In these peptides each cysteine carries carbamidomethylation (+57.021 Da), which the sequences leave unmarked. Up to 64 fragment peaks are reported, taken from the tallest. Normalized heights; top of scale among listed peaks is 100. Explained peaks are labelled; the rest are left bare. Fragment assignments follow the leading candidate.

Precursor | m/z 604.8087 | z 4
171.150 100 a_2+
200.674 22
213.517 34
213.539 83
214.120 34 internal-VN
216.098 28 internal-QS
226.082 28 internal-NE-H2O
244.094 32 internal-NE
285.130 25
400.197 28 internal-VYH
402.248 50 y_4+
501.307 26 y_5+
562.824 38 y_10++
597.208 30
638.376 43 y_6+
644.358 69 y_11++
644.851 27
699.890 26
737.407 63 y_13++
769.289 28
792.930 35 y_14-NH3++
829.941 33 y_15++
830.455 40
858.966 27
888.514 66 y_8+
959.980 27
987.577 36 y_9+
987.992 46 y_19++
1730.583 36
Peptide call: VVNEGSDGGQSVYHVHLHVLGGR (confidence 90%)
Cleavages seen: 10 of 22
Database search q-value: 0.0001
From protein: Adenosine 5'-monophosphoramidase HINT1 (HINT1, P49773)
Taxon: Homo sapiens
Neutral mass: 2415.206 Da
Residues the ladder does not order: V1-E4, G5-G8, G9-Q10, S11-V12, H16-L17, L20-R23

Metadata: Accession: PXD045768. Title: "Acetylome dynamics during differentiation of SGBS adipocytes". Biological source: Homo sapiens. Conditions of this sample: strain: SGBS; material: differentiating adipocytes (cells); treatment: adipogenic differentiation; extract: acetyl-lysine immunoaffinity enriched peptides. Enzyme used for proteolysis: trypsin. The mass spectrometer was Q Exactive HF.